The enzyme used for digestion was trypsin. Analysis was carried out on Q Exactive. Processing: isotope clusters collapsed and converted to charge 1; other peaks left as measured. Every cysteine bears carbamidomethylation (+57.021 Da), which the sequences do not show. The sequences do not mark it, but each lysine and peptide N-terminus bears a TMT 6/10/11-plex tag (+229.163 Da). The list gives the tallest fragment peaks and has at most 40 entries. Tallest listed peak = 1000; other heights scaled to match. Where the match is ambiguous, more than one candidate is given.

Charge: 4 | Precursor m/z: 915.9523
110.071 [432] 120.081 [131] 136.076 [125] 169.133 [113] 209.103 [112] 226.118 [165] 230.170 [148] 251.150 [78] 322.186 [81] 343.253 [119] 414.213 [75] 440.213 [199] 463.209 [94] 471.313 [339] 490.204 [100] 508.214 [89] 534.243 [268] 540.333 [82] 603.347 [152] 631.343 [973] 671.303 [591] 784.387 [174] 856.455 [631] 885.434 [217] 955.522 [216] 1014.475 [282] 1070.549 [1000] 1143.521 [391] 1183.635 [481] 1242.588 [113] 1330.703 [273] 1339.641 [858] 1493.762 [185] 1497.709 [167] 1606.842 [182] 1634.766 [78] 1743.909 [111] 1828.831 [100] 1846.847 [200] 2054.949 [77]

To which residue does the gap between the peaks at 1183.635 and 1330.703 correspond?
It works out to 147.068, which fits phenylalanine (F) (residue mass 147.068).

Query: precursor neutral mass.
Taking the proton mass 1.00728 off the m/z and then multiplying by 4 gives 3659.780 Da.

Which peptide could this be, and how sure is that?
  LQCPQVDLFYLHAPDHGTPVEETLHACQR (confidence 0.99)

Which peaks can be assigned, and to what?
110.071 Imm-H, 120.081 Imm-F, 136.076 Imm-Y, 209.103 int HA, 226.118 int PQ, 230.170 whole tag, 251.150 int LH, 322.186 int LHA, 343.253 b1, 414.213 int YLH, 440.213 int PQVD, 463.209 y3, 471.313 b2, 508.214 int PDHGT, 534.243 y4, 603.347 a3, 631.343 b3, 671.303 y5, 784.387 y6, 856.455 b5, 885.434 y7, 955.522 b6, 1014.475 y8, 1070.549 b7, 1143.521 y9, 1183.635 b8, 1242.588 y10, 1330.703 b9, 1339.641 y11, 1493.762 b10, 1497.709 y13, 1606.842 b11, 1634.766 y14, 1743.909 b12, 1828.831 y16-H2O, 1846.847 y16, 2054.949 y18

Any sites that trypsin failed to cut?
The peptide contains none.

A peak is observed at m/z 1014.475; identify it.
Ion: y8. m/z: 1014.475. Corresponds to the last 8 residues (ETLHACQR), charge 1+.

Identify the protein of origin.
Aflatoxin B1 aldehyde reductase member 2 (AKR7A2, O43488), residues 130 to 158.